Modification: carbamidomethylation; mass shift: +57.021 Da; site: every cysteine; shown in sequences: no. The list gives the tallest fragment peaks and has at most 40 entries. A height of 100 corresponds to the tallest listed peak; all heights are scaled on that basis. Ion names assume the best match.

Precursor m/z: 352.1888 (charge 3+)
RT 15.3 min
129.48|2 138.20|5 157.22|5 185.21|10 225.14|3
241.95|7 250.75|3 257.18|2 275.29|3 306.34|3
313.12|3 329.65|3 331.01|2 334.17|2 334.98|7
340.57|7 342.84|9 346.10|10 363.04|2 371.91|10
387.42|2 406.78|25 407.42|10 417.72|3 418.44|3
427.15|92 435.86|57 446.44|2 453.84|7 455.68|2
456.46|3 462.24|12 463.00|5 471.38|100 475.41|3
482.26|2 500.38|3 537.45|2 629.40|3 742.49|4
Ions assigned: 185.21 (b2); 250.75 (y4++); 342.84 (b6++); 371.91 (y6++); 435.86 (y7++); 462.24 (y8-H2O++); 471.38 (y8++); 500.38 (y4); 629.40 (y5); 742.49 (y6)
Match: IAQLEEHSK, almost certain, 99%
Chemical formula: C45H75N13O16 | Calculated mass: 1053.5455 Da | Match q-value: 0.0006 | Stretches of unproven order: H7-K9

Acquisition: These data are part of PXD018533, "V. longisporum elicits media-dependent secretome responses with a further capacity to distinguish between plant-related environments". Organism: Verticillium longisporum. Conditions of this sample: strain: Vl43; material: culture supernatant (exoproteome); medium: simulated xylem medium; time: 4 days in test medium after 4 days pre-culture. Enzymatic digestion was performed using trypsin. Instrument and fragmentation method: LTQ Orbitrap Velos, CID. Fragment masses are of low resolution, good to about 0.5 m/z.